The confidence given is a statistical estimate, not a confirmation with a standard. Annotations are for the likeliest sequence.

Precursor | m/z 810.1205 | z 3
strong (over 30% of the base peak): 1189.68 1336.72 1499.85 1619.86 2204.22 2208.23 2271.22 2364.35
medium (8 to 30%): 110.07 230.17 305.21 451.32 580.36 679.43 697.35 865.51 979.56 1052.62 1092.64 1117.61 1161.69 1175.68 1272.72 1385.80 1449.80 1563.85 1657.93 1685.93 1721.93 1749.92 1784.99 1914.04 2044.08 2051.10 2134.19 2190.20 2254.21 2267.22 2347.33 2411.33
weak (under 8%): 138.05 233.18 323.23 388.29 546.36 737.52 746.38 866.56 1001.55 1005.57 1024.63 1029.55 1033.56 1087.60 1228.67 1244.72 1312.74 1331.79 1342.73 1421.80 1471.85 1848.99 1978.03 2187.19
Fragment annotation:
451.32 → y1
580.36 → y2
679.43 → y3
865.51 → y4
979.56 → y5
1092.64 → y6
737.52 → b1
866.56 → b2
1052.62 → b4
1189.68 → b5
1336.72 → b6
1449.80 → b7
1563.85 → b8
1749.92 → b9
1848.99 → b10
1978.03 → b11
1175.68 → y7-CH4SO
1312.74 → y8-CH4SO
1272.72 → b6-CH4SO
1385.80 → b7-CH4SO
1499.85 → b8-CH4SO
1685.93 → b9-CH4SO
1784.99 → b10-CH4SO
1914.04 → b11-CH4SO
1024.63 → a4
1161.69 → a5
1421.80 → a7
1721.93 → a9
110.07 → immonium H
305.21 → tag ion
Proposed peptide: [TMTpro]-K[TMTpro]EGEHM[Oxidation]INWVEK[TMTpro]
Confidence: high
Modified residues: a TMTpro tag on the N-terminus, a TMTpro tag on K1, oxidation on M6 and a TMTpro tag on K12
Chemical formula: C90[13C]21H177N21[15N]6O30S
Monoisotopic mass: 2427.3402 Da
Precursor error: -0.2 ppm
Share of listed intensity explained: 44%
Bonds covered: 10 of 11
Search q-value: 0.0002
Measured neutral mass: 2427.340 Da
Order taken from the database: G3-E4

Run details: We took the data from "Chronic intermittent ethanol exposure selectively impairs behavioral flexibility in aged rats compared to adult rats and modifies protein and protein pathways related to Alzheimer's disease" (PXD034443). Biological source: Rattus norvegicus. The sample: material: hippocampus; time: aged (70 weeks old at start); tmt mix: ethanol gavage and water gavage rats; fraction: 4. The digesting enzyme was trypsin. Mass spectrometer used: Q Exactive HF.